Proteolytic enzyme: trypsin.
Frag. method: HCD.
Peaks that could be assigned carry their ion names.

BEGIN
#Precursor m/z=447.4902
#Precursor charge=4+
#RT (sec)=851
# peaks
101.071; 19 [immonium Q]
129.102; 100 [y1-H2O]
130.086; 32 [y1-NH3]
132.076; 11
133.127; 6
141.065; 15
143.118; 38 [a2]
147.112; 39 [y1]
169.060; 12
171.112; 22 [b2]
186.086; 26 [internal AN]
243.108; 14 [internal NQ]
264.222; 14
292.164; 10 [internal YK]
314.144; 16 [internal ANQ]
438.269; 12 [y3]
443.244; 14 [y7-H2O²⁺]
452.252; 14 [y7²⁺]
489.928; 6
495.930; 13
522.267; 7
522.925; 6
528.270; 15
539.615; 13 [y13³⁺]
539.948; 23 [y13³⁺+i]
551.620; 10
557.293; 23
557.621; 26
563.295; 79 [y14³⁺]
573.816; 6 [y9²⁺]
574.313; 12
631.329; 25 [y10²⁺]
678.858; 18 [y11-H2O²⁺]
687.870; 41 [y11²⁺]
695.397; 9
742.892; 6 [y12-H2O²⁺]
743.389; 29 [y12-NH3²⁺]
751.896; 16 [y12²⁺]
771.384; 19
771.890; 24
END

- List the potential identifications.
  VANQLDKDHAKEYKK (99%)